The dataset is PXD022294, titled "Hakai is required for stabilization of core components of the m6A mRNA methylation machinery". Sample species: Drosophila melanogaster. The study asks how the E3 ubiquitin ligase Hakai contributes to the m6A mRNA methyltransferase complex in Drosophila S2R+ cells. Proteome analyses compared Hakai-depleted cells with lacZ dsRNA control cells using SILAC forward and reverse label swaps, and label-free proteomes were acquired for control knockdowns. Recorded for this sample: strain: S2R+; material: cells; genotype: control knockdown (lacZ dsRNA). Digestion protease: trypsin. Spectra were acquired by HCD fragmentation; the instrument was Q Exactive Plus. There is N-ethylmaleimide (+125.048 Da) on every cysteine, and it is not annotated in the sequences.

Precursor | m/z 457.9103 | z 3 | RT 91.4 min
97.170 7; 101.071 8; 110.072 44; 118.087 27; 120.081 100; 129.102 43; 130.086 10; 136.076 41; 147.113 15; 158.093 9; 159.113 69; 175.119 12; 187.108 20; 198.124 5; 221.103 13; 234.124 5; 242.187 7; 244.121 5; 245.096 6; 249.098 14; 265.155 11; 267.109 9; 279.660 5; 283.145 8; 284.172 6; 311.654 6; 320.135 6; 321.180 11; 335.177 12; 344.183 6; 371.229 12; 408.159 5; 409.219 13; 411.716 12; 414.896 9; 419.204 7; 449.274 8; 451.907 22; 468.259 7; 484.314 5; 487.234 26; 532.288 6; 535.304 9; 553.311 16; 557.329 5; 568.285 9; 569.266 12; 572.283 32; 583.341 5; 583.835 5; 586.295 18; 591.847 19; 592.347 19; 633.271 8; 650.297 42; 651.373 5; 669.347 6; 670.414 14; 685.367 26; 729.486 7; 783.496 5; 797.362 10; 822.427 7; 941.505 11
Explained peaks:
- 175.119: y1 +R
- 409.219: y3 +YA
- 572.283: y4 +Y
- 685.367: y5 +L
- 822.427: y6 +H
- 411.716: y6++
- 468.259: y7++ +L
- 553.311: y9++ +AV
- 414.896: y10+++ +H
- 267.109: b2 +EH
- 344.183: b6++
- 158.093: y1-NH3
- 249.098: b2-H2O
- 320.135: b3-H2O
- 419.204: b4-H2O
- 532.288: b5-H2O
- 669.347: b6-H2O
- 335.177: b6-H2O++
- 451.907: precursor-H2O+++
- 110.072: H immonium
- 136.076: Y immonium
Top candidate: EHAVLHLYYAR [99%]
Chemical formula: C64H94N18O16
Calculated mass: 1370.7095 Da
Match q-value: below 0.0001
Organism: Drosophila melanogaster
Neutral mass: 1370.709 Da
Residues the ladder does not order: A3-V4, Y9-A10
Likely interfering peptide: SVIKELIQSSHK, 3+, precursor 456.93. Ions: y1 147.113, b2 187.108, y2 284.172, b5 557.329, y5 586.295, b6 670.414, b7 783.496, y8 941.505